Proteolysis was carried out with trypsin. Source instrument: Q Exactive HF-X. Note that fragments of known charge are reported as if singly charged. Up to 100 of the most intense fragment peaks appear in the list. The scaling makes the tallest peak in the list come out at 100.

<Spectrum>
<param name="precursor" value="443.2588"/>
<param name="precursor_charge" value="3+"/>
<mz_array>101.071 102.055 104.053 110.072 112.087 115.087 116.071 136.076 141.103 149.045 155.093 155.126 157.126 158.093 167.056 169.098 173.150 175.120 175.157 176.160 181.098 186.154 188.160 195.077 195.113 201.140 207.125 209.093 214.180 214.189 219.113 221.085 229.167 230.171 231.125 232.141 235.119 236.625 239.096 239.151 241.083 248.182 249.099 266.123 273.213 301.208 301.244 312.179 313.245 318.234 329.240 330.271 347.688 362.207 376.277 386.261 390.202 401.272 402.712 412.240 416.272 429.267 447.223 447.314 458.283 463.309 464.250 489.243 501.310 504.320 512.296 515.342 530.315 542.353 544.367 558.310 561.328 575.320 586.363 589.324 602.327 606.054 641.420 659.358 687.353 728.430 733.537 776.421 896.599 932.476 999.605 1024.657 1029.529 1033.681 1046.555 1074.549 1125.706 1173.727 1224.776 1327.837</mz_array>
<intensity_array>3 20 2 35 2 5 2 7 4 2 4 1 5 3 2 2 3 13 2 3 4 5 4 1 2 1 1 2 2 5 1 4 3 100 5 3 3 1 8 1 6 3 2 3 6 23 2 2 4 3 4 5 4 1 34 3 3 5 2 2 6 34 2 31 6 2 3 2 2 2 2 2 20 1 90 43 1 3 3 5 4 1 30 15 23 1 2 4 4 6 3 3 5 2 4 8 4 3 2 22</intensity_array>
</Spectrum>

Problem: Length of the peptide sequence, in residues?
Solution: Residues: 8.

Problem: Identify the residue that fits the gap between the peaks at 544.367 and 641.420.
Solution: The two peaks differ by 97.053; this matches proline (P), residue mass 97.053.

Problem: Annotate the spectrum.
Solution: tag ion at 230.171, y3 at 544.367, b3 at 558.310, b2 at 429.267, y1 at 376.277, y2 at 447.314, y4 at 641.420, b4 at 687.353, b1 at 301.208, a3 at 530.315, imm. E at 102.055, a4 at 659.358, a1 at 273.213, a2 at 401.272, internal-PA-CO at 141.103, imm. Q at 101.071, b2-NH3 at 412.240, internal-PA at 169.098, internal-PP at 195.113

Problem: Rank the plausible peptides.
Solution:
1. (+229.16)-AQEEPPAK(+229.16) (99%)